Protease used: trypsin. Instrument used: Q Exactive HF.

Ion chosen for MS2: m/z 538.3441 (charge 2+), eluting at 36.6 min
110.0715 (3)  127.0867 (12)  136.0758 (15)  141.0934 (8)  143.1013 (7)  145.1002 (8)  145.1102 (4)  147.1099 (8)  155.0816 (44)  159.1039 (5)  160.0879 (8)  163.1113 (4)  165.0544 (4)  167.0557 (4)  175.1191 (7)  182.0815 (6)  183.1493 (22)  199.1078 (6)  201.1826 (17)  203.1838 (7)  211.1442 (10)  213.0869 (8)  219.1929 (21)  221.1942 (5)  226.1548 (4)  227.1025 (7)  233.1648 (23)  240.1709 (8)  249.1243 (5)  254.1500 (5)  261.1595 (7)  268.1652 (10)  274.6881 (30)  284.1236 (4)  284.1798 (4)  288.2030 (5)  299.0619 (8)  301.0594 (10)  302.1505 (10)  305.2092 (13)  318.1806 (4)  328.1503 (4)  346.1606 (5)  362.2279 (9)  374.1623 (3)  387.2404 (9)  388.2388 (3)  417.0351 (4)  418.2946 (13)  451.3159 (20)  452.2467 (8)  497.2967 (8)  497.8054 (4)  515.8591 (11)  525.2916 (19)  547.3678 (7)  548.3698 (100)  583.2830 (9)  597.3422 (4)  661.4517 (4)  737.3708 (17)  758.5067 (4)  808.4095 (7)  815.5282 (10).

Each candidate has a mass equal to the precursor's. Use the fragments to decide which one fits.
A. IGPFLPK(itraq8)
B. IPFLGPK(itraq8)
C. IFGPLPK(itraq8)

Candidate C. Matching the b and y ions to the spectrum gives 4 for A, 3 for B and 7 for C.

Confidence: 98%
Interpreted peaks:
y1 +K(itraq8): 451.3159
y2 +P: 548.3698
y3 +L: 661.4517
y4 +P: 758.5067
y5 +G: 815.5282
b2 +IF: 261.1595
b3 +G: 318.1806
a2: 233.1648
internal-GPL: 268.1652
internal-FGP: 302.1505
tag ion: 305.2092